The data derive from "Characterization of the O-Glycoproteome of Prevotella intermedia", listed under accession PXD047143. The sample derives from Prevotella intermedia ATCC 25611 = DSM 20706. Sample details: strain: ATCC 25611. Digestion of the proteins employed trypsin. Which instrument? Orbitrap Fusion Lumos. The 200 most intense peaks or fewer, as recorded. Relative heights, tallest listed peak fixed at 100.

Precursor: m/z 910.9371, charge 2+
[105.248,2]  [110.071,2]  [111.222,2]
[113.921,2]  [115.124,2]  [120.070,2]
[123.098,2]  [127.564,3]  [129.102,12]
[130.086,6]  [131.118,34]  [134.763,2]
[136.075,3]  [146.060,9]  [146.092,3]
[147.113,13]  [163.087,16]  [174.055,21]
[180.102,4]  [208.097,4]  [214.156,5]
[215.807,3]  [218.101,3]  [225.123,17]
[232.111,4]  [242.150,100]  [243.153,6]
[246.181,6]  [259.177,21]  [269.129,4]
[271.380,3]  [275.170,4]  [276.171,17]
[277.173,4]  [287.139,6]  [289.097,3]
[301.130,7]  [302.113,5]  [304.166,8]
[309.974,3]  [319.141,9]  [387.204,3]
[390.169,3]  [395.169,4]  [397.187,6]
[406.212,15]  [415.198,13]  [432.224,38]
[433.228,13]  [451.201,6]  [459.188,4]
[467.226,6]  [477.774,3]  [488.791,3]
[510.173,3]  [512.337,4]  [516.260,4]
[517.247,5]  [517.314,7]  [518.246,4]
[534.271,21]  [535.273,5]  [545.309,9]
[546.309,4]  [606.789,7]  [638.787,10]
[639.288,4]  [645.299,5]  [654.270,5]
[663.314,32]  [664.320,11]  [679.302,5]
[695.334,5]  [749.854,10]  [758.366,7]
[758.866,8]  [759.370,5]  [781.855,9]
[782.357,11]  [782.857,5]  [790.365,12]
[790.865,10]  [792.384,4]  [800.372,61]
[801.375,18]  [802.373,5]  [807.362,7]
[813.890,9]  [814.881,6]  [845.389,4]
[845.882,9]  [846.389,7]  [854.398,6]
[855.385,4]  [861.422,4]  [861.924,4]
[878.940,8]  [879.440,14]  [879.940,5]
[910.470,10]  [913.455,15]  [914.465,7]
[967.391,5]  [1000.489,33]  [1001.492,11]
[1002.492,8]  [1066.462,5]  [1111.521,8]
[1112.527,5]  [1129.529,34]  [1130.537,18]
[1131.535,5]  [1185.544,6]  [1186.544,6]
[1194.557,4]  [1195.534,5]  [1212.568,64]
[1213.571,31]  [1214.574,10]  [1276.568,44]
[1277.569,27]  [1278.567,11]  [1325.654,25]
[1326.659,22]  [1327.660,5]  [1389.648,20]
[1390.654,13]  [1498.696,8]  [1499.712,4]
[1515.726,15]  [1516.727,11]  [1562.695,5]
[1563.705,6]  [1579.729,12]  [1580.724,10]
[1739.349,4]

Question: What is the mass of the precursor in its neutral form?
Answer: 1819.860 Da; that is (m/z − 1.00728) times 2.

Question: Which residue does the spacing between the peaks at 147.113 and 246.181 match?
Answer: Spacing 99.068 -> valine (V), residue mass 99.068.

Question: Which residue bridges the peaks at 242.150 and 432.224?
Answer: The step is 190.074; tryptophan (W) with oxidation to kynurenine has residue mass 190.074 and matches it.

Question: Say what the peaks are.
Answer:
147.113,y1 +K
246.181,y2 +V
406.212,y3 +C[+57.0215]
534.271,y4 +Q
663.314,y5 +E
800.372,y6 +H
913.455,y7 +I
1000.489,y8 +S
1129.529,y9 +E
1276.568,y10 +M[+15.9949]
638.787,y10(2+)
1389.648,y11 +I
695.334,y11(2+)
1579.729,y12 +W[+3.9949]
790.365,y12(2+)
854.398,y13(2+) +Q
242.150,b2 +LQ
432.224,b3 +W[+3.9949]
545.309,b4 +I
129.102,y1-18
130.086,y1-17
516.260,y4-18
517.247,y4-17
645.299,y5-18
782.357,y6-18
1111.521,y9-18
1212.568,y10-64
606.789,y10-64(2+)
1325.654,y11-64
1515.726,y12-64
1562.695,y12-17
758.366,y12-64(2+)
781.855,y12-17(2+)
845.389,y13-18(2+)
845.882,y13-17(2+)
225.123,b2-17
415.198,b3-17
214.156,a2
517.314,a4
878.940,p-64(2+)
276.171,int(W[+3.9949]I-28)
289.097,int(QC[+57.0215])
304.166,int(W[+3.9949]I)
319.141,int(QW[+3.9949])
390.169,int(IM[+15.9949]E)
395.169,int(HEQ)
451.201,int(W[+3.9949]IM[+15.9949])
467.226,int(ESIH)
110.071,imm(H)
243.153,b2+i
277.173,int(W[+3.9949]I-28)+i
433.228,b3+i
518.246,y4-17+i
535.273,y4+i
546.309,b4+i
639.288,y10(2+)+i
664.320,y5+i
758.866,y12-64(2+)+i
759.370,y12-64(2+)+2i
790.865,y12(2+)+i
801.375,y6+i
802.373,y6+2i
846.389,y13-17(2+)+i
879.440,p-64(2+)+i
879.940,p-64(2+)+2i
914.465,y7+i
1001.492,y8+i
1002.492,y8+2i
1112.527,y9-18+i
1130.537,y9+i
1131.535,y9+2i
1213.571,y10-64+i
1214.574,y10-64+2i
1277.569,y10+i
1278.567,y10+2i
1326.659,y11-64+i
1327.660,y11-64+2i
1390.654,y11+i
1516.727,y12-64+i
1563.705,y12-17+i
1580.724,y12+i

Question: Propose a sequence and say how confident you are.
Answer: LQW[+3.9949]IM[+15.9949]ESIHEQC[+57.0215]VK
Conf.: probable
Also possible: -

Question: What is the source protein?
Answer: Glutamate dehydrogenase (CUB97_03070, A0A2M8M818), residues 401 to 414 (shared; other genes: 4).

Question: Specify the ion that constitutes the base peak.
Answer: m/z 242.150 corresponds to b2, i.e. the first 2 residues (LQ), charge 1+.